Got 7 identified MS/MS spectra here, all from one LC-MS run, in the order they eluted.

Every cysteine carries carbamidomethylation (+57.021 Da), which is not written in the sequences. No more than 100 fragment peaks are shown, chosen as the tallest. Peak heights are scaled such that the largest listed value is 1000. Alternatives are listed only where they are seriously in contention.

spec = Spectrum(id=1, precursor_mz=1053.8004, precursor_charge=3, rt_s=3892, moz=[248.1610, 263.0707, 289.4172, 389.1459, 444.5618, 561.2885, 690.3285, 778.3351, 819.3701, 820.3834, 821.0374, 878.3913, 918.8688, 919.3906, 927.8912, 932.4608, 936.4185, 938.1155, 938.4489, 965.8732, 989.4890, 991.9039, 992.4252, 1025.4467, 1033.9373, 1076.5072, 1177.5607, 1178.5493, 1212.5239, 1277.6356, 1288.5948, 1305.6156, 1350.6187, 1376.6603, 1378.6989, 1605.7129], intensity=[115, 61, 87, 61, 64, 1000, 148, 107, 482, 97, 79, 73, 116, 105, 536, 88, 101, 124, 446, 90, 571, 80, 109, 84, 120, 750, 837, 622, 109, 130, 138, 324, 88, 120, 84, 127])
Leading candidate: EDSEFTKVEM(ox)DNLDNAQTSGIEEPSETK
Match confidence: very likely, 90%
Fragment assignments: 248.1610: y2 +TK; 561.2885: y5 +PSE; 690.3285: y6 +E; 819.3701: y7 +E; 932.4608: y8 +I; 989.4890: y9 +G; 1076.5072: y10 +S; 1177.5607: y11 +T; 1305.6156: y12 +Q; 1376.6603: y13 +A; 1605.7129: y15 +DN; 936.4185: b8; 1212.5239: b10 +EM(ox); 927.8912: b16²⁺; 991.9039: b17²⁺ +Q; 1288.5948: y12-NH3; 919.3906: b8-NH3; 918.8688: b16-H2O²⁺; 1033.9373: b18-NH3²⁺; 263.0707: int M(ox)D

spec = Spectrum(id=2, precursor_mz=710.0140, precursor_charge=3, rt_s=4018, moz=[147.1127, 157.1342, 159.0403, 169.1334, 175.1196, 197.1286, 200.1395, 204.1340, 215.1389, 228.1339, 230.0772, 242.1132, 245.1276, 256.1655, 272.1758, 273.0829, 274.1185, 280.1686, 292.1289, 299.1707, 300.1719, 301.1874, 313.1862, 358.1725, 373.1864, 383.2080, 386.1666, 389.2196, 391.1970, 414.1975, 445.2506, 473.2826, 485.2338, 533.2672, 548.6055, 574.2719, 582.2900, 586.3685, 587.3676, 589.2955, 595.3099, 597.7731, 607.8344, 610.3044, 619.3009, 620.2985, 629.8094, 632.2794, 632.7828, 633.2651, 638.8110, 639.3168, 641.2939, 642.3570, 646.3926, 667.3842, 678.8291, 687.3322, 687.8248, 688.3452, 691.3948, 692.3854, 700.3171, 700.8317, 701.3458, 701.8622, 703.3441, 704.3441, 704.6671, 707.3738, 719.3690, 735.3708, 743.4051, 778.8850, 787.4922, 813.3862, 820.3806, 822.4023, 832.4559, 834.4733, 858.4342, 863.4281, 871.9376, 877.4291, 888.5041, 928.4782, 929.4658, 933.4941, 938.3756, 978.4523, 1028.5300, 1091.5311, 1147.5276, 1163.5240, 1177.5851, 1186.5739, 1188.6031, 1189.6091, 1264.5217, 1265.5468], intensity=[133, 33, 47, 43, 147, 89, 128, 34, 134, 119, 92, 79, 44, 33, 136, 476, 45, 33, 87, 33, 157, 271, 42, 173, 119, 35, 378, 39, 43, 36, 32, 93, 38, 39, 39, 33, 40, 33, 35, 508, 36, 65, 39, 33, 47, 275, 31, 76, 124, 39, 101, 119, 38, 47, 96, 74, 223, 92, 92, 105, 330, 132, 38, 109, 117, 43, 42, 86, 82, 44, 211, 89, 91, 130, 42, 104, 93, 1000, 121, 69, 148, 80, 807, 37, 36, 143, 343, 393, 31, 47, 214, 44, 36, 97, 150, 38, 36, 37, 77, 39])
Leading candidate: (carb)-DNLVSSIHTDDSLEVERR
Match confidence: near certain, 99%
Fragment assignments: 175.1196: y1 +R; 280.1686: y4²⁺ +VER; 610.3044: y10²⁺; 678.8291: y11²⁺ +H; 735.3708: y12²⁺ +I; 778.8850: y13²⁺ +S; 822.4023: y14²⁺ +S; 871.9376: y15²⁺ +V; 928.4782: y16²⁺ +L; 159.0403: b1 +(carb)-D; 273.0829: b2 +N; 386.1666: b3 +L; 485.2338: b4 +V; 863.4281: y15-NH3²⁺; 641.2939: b6-H2O; 358.1725: a3; 704.3441: parent-NH3³⁺

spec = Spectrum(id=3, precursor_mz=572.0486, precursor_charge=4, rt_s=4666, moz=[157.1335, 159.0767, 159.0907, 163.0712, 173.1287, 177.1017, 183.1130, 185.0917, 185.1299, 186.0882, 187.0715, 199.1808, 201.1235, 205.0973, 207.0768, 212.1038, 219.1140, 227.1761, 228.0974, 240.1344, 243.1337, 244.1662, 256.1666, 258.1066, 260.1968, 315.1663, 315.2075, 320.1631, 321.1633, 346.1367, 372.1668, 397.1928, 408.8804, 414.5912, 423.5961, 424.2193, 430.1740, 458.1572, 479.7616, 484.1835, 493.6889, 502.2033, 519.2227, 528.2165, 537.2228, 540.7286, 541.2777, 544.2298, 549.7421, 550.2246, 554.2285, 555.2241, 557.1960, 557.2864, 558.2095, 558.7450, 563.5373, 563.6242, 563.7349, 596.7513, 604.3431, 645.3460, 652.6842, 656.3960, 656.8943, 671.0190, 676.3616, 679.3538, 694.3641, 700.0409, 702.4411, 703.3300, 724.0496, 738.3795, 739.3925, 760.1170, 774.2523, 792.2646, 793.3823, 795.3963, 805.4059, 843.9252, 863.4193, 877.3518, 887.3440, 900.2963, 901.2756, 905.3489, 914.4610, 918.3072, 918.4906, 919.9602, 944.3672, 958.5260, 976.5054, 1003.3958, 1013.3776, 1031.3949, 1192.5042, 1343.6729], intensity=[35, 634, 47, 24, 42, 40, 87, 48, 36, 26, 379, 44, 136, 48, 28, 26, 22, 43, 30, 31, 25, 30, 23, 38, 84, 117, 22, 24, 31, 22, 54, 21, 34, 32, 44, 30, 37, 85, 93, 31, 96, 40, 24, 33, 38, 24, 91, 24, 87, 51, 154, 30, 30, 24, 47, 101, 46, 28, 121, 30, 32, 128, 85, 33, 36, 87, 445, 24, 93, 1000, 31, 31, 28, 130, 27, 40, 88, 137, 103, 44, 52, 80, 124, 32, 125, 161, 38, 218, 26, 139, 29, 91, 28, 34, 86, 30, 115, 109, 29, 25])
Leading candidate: DAAARLPNGEGTRAEICELLK selected as M+1
Match confidence: very likely, 90%
Fragment assignments: 260.1968: y2 +LK; 645.3460: y11²⁺; 738.3795: y13²⁺ +GE; 795.3963: y14²⁺ +N; 843.9252: y15²⁺ +P; 652.6842: y17³⁺ +RL; 676.3616: y18³⁺ +A; 700.0409: y19³⁺ +A; 187.0715: b2 +DA; 258.1066: b3 +A; 159.0767: a2

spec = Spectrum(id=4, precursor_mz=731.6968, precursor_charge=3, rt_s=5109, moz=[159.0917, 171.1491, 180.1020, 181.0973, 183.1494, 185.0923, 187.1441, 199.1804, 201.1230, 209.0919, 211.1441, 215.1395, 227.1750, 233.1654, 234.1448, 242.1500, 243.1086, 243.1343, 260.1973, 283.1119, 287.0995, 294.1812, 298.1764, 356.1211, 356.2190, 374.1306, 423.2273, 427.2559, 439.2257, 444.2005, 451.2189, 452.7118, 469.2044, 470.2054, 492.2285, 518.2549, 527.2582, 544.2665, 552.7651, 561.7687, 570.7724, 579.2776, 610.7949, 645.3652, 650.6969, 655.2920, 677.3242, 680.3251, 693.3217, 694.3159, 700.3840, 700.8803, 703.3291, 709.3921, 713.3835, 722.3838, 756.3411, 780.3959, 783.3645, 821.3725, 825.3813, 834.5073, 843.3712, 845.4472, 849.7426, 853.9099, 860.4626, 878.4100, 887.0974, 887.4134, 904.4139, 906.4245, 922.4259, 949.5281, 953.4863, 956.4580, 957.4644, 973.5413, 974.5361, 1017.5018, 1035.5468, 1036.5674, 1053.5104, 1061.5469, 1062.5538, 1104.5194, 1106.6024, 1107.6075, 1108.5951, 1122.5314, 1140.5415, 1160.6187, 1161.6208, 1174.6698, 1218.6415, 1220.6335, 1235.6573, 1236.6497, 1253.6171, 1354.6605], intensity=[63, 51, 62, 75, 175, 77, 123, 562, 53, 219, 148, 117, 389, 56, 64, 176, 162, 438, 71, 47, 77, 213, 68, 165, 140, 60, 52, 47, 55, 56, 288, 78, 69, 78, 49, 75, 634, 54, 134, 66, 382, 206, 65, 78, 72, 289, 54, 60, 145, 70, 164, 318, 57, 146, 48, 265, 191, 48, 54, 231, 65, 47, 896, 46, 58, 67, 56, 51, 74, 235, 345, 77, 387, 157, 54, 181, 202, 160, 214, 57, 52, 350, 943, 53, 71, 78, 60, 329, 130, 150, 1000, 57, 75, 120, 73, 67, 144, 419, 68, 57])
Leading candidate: QPLEQNQTISPLSTYEESK selected as M+1
Match confidence: very likely, 85%
Fragment assignments: 234.1448: y2 +SK; 492.2285: y4 +EE; 655.2920: y5 +Y; 756.3411: y6 +T; 843.3712: y7 +S; 956.4580: y8 +L; 1053.5104: y9 +P; 527.2582: y9²⁺; 1140.5415: y10 +S; 570.7724: y10²⁺; 1253.6171: y11 +I; 1354.6605: y12 +T; 518.2549: y9-H2O²⁺; 561.7687: y10-H2O²⁺; 853.9099: y15-H2O²⁺; 209.0919: b2-NH3; 451.2189: b4-NH3; 579.2776: b5-NH3; 693.3217: b6-NH3; 821.3725: b7-NH3; 922.4259: b8-NH3; 1122.5314: b10-NH3; 183.1494: int PL-CO; 185.0923: int SP; 187.1441: int TI-CO; 201.1230: int IS; 211.1441: int PL; 215.1395: int TI; 243.1086: int QN; 243.1343: int LE; 298.1764: int ISP; 957.4644: y8 13C

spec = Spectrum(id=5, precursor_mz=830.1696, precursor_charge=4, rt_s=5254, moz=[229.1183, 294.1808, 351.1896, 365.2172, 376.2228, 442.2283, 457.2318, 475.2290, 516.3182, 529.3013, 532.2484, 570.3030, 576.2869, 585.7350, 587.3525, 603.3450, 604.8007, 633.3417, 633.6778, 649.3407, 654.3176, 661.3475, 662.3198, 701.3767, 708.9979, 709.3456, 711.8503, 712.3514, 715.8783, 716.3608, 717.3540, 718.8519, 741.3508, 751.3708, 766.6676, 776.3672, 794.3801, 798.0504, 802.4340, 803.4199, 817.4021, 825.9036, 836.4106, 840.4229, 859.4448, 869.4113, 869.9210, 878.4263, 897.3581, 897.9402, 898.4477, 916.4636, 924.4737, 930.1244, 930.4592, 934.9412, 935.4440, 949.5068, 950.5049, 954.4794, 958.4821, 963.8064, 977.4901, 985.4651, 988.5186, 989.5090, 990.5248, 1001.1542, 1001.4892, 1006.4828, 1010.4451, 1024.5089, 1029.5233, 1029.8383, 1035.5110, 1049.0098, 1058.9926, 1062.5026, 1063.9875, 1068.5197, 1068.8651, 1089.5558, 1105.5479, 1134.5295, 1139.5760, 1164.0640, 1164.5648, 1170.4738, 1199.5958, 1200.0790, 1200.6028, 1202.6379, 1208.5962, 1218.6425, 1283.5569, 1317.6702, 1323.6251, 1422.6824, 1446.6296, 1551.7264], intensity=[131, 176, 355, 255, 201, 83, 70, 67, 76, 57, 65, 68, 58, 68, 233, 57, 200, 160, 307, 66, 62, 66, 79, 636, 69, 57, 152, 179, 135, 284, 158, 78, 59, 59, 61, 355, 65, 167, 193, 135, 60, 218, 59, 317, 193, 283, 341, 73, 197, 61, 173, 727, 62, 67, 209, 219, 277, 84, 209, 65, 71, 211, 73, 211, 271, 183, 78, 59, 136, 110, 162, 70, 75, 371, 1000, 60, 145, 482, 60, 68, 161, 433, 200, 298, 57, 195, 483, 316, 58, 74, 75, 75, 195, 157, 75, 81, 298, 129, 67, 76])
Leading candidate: LVSQTGPVHAPIFTMSVEVDGNSFEASGPSKK selected as M+1
Match confidence: very likely, 90%
Fragment assignments: 516.3182: y5; 603.3450: y6 +S; 803.4199: y8 +EA; 950.5049: y9 +F; 576.2869: y11²⁺ +NS; 1208.5962: y12 +G; 604.8007: y12²⁺; 1323.6251: y13 +D; 662.3198: y13²⁺; 1422.6824: y14 +V; 711.8503: y14²⁺; 1551.7264: y15 +E; 776.3672: y15²⁺; 825.9036: y16²⁺ +V; 869.4113: y17²⁺ +S; 934.9412: y18²⁺ +M; 985.4651: y19²⁺ +T; 1058.9926: y20²⁺ +F; 1164.0640: y22²⁺ +PI; 1199.5958: y23²⁺ +A; 1317.6702: y25²⁺ +VH; 930.1244: y27³⁺ +GP; 963.8064: y28³⁺ +T; 1006.4828: y29³⁺ +Q; 1035.5110: y30³⁺ +S; 1068.5197: y31³⁺ +V; 529.3013: b5; 990.5248: b10; 1134.5295: y11-NH3; 817.4021: y16-NH3²⁺; 988.5186: b19-H2O²⁺; 712.3514: y14²⁺ 13C; 930.4592: y27³⁺ 13C; 935.4440: y18²⁺ 13C; 1164.5648: y22²⁺ 13C

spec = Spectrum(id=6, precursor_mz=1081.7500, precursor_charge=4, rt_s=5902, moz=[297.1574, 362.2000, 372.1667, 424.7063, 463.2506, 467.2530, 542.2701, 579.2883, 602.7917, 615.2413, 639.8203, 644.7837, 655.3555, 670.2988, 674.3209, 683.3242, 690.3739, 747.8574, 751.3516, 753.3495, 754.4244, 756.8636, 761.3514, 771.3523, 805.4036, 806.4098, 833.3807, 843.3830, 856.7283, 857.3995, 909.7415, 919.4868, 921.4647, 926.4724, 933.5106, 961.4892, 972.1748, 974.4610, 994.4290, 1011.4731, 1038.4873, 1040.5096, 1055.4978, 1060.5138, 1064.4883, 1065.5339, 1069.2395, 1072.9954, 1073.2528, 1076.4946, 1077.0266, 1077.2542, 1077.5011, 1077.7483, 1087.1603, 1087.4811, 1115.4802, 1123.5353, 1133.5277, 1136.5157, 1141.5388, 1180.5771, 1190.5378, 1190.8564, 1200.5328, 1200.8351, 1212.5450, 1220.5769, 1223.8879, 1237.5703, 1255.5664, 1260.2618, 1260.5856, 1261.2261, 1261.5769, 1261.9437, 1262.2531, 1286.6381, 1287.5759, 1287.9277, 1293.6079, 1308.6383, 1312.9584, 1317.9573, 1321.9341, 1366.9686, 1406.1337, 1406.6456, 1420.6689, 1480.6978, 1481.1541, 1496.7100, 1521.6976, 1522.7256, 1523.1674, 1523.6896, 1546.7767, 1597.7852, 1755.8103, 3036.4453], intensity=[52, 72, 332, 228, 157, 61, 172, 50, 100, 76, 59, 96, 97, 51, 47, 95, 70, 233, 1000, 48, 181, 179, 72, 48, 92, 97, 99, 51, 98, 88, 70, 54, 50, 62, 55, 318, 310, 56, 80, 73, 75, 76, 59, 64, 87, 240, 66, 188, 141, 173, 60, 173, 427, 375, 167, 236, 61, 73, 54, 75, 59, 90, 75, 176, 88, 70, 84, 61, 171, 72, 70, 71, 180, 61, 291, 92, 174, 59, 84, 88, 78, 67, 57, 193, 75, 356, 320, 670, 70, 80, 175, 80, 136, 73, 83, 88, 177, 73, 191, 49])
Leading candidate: SHFGLIVGDSQHSFPFSGDETN(deam)HASATSTQDFLDQVTSQK
Match confidence: very likely, 90%
Alternatives: SHFGLIVGDSQHSFPFSGDETNHASATSTQDFLDQVTSQK selected as M+1, long shot, 5%
Fragment assignments (first sequence): 362.2000: y3 +SQK; 463.2506: y4 +T; 690.3739: y6 +QV; 805.4036: y7 +D; 1180.5771: y10 +DFL; 1308.6383: y11 +Q; 1496.7100: y13 +ST; 1597.7852: y14 +T; 1755.8103: y16 +SA; 1212.5450: y22²⁺; 856.7283: y24³⁺ +SG; 1406.6456: y26²⁺ +PF; 1523.6896: y28²⁺ +SF; 1133.5277: y31³⁺ +SQH; 1190.8564: y33³⁺ +GD; 1223.8879: y34³⁺ +V; 1261.5769: y35³⁺ +I; 372.1667: b3 +SHF; 542.2701: b5 +GL; 655.3555: b6 +I; 754.4244: b7 +V; 926.4724: b9 +GD; 639.8203: b12²⁺ +SQH; 683.3242: b13²⁺ +S; 756.8636: b14²⁺ +F; 1072.9954: b20²⁺; 833.3807: b23³⁺ +TN(deam)H; 909.7415: b26³⁺ +ASA; 1087.1603: b31³⁺; 1287.9277: b36³⁺; 1123.5353: b11-H2O; 674.3209: b13-H2O²⁺; 747.8574: b14-H2O²⁺; 1064.4883: b20-NH3²⁺; 1406.1337: b27-NH3²⁺; 1077.2542: parent-H2O⁴⁺; 1077.5011: parent-NH3⁴⁺; 1077.7483: parent-NH3⁴⁺ 13C

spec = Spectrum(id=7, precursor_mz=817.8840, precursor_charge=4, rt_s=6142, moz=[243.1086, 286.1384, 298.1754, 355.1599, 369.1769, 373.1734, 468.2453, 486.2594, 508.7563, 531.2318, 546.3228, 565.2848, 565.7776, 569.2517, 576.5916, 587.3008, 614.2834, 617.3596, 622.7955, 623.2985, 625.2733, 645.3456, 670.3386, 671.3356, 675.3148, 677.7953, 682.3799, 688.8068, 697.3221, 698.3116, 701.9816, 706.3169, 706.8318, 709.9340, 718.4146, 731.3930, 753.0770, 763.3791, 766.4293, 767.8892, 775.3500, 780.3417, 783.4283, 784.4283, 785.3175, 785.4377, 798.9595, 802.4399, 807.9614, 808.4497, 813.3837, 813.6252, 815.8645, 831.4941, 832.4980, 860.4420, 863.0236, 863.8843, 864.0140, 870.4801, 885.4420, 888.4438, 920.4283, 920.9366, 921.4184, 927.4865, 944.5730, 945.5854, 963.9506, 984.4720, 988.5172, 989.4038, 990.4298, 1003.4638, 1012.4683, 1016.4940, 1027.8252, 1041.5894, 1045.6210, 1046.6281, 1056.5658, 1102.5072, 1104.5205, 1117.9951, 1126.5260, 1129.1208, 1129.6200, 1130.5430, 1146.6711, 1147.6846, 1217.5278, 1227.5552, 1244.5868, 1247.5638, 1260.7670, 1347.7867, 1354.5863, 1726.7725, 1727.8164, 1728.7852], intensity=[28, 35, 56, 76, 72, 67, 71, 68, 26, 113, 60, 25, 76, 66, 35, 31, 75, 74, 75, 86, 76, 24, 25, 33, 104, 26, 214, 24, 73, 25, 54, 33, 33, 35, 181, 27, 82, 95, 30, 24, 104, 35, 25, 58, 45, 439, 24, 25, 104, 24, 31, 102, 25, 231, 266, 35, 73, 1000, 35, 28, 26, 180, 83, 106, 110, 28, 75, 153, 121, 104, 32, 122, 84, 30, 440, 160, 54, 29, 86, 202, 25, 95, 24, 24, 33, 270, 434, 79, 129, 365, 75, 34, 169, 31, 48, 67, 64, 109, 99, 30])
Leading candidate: DAMGRPFIQNNPSIPAGFHDLGFTDFSCR selected as M+1
Match confidence: very likely, 90%
Fragment assignments: 569.2517: y4; 785.3175: y6 +TD; 989.4038: y8 +GF; 1102.5072: y9 +L; 1217.5278: y10 +D; 1354.5863: y11 +H; 677.7953: y11²⁺; 1726.7725: y15; 863.8843: y15²⁺; 920.4283: y16²⁺ +I; 963.9506: y17²⁺ +S; 1012.4683: y18²⁺ +P; 675.3148: y18³⁺; 1126.5260: y20²⁺ +NN; 1027.8252: y27³⁺; 531.2318: b5; 775.3500: b7 +PF; 888.4438: b8 +I; 1016.4940: b9 +Q; 508.7563: b9²⁺; 1130.5430: b10 +N; 565.7776: b10²⁺; 1244.5868: b11 +N; 622.7955: b11²⁺; 1003.4638: y18-H2O²⁺; 1117.9951: y20-NH3²⁺; 1227.5552: b11-NH3; 614.2834: b11-NH3²⁺; 706.3169: b13-NH3²⁺; 860.4420: a8; 813.3837: parent-NH3⁴⁺; 298.1754: int PSI; 625.2733: int PAGFHD; 623.2985: b11²⁺ 13C; 920.9366: y16²⁺ 13C
Probably co-isolated: ADVSLTTLLTAQASLK, charge 2, m/z 816.46; its peaks: 286.1384: b3; 373.1734: b4; 486.2594: b5; 546.3228: y5; 587.3008: b6; 617.3596: y6; 718.4146: y7; 831.4941: y8; 944.5730: y9; 1045.6210: y10; 1146.6711: y11

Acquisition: This sample is of Homo sapiens origin. Conditions of this sample: strain: U2OS; treatment: untreated; time: 0 h; extract: His10-SUMO-2 conjugate purification (denaturing). The protease here was trypsin. How were the ions fragmented? By HCD.